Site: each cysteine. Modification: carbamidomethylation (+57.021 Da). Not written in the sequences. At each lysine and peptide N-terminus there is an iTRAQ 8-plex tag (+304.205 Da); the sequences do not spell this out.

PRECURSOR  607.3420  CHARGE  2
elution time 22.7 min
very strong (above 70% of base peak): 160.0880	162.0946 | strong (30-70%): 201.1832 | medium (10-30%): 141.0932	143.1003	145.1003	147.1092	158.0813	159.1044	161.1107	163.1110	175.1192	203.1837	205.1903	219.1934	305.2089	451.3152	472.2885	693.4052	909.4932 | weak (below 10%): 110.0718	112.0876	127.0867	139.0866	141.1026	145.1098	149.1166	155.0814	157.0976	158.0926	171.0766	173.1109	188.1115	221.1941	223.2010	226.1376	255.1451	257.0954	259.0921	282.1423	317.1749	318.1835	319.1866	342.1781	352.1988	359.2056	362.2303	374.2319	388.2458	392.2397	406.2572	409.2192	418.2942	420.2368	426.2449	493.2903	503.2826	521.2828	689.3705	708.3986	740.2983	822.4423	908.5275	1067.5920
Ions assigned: imm. R-17 at 112.09; y1-17 at 158.09; y1 at 175.12; y2-17 at 255.15; cleaved tag at 305.21; y3-17 at 352.20; b1 at 392.24; y4-17 at 409.22; y4 at 426.24; a2 at 493.29; b2-18 at 503.28; b2 at 521.28; b4 at 689.37; y7 at 693.41; y8 at 822.44
Possible sequences:
  SEPAVGPPR 0.90
Calculated monoisotopic mass: 1212.6769 Da
Precursor error: -6.2 ppm
Explained intensity: 14%
Organism: Homo sapiens
Order not shown by the fragments: P3-A4, G6-P8

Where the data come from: The sample originates from Homo sapiens. Tissue ground in liquid nitrogen, extracted in SDS/DTT/Tris buffer at 95 °C with sonication, tryptic digestion, iTRAQ labelling, LC-MS/MS on a Q Exactive. Experimental condition: material: uterosacral ligament connective tissue. The enzyme used for digestion was trypsin. MS used: Q Exactive.